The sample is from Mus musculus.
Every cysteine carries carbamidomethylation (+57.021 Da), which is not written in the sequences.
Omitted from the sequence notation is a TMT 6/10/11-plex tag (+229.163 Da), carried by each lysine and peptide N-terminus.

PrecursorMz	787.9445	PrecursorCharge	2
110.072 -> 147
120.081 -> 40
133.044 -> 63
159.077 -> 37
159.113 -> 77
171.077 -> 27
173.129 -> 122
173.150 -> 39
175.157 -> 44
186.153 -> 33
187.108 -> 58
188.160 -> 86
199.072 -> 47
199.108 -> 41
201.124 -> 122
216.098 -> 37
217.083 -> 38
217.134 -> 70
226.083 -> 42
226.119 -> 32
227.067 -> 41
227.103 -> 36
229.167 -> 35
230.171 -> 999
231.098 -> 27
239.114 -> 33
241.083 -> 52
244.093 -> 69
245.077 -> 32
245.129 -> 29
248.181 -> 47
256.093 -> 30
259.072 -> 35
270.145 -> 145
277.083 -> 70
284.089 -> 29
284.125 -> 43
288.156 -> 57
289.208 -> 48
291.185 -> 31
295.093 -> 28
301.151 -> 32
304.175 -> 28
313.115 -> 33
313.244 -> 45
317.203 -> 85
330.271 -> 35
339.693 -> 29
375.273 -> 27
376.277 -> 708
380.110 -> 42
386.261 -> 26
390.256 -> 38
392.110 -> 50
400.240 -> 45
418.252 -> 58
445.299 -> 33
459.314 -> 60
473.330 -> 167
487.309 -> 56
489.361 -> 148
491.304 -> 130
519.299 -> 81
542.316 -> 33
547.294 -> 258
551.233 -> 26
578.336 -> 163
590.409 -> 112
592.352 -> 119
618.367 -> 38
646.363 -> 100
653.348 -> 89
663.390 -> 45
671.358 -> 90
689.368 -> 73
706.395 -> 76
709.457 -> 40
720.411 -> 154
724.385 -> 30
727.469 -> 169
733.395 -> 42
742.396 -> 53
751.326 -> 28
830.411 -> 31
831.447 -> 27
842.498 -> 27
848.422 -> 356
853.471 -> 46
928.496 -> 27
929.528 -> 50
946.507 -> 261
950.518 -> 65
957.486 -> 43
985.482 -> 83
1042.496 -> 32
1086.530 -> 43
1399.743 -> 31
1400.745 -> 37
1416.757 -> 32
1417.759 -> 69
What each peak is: y1 +K 376.277, y2 +L 489.361, y3 +T 590.409, y4 +H 727.469, y5 +N[+0.9840] 842.498, y6 +S 929.528, b1 +S 317.203, b2 +T 418.252, b3 +E 547.294, b4 +V 646.363, b5 +S 733.395, b6 +N[+0.9840] 848.422, b7 +H 985.482, b8 +T 1086.530, y4-18 709.457, b2-18 400.240, b6-18 830.411, a1 289.208, a2 390.256, a3 519.299, a4 618.367, a7 957.486, imm H 110.072, tag ion 230.171
Match: STEVSN[+0.9840]HTLK
How sure: 99%
Mods: deamidation on N6; Chemical formula: C62[13C]8H117N15[15N]2O23; Calculated monoisotopic mass: 1573.8717 Da; Mass error: +1.7 ppm; Matched intensity: 46%; Protein match: Angiotensin-converting enzyme (Ace, P09470); Location: 695-704; Measured neutral mass: 1573.874 Da; Residues whose order the peaks leave open: none